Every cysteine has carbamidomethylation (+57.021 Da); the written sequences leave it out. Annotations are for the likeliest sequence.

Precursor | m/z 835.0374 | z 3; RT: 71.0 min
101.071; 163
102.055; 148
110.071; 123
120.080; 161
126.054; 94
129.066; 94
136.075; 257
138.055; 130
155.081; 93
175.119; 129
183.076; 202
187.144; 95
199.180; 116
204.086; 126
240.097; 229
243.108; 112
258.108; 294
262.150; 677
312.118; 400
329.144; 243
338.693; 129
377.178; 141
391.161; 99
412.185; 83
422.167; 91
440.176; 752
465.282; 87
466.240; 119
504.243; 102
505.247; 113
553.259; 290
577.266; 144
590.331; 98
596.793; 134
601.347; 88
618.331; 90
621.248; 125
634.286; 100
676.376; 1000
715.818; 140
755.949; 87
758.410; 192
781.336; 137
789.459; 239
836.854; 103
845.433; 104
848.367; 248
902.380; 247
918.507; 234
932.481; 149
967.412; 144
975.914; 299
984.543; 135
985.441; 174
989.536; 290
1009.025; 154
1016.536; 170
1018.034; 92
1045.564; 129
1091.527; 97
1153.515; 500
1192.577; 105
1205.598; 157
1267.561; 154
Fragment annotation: imm(Q) = 101.071, imm(E) = 102.055, imm(H) = 110.071, imm(F) = 120.080, imm(Y) = 136.075, a2 = 155.081, y1 = 175.119, b2 = 183.076, EQ-18 internal = 240.097, NQ internal = 243.108, EQ internal = 258.108, y2 = 262.150, b3 = 312.118, AEQ internal = 329.144, y3 = 377.178, a4 = 412.185, b4-18 = 422.167, b4 = 440.176, b5 = 553.259, y10^2+ = 577.266, y5 = 621.248, y11^2+ = 634.286, y12^2+ = 715.818, y13^2+ = 781.336, y14-17^2+ = 836.854, y7 = 848.367, y15^2+ = 902.380, y8-18 = 967.412, y16^2+ = 975.914, y8 = 985.441, y10 = 1153.515, y11 = 1267.561
Peptide: (-17.03)-QAEQLFNQMYNPAHNIEDDSR, confident
Precursor error: +1.3 ppm
Bond coverage: 15 of 20
Precursor neutral mass: 2502.090 Da
Order taken from the database: Q1-A2, N7-Q8, P12-A13, N15-I16, E17-D18

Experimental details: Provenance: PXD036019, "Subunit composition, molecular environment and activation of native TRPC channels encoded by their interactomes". The study covers Mus musculus and Rattus norvegicus. Sample conditions: material: brain plasma membrane-enriched fraction; genotype: TRPC1 knockout; treatment: affinity purification with anti-TRPC1 antibodies (1A+1B); extract: solubilised in ComplexioLyte CL-91. The proteins had been digested by trypsin.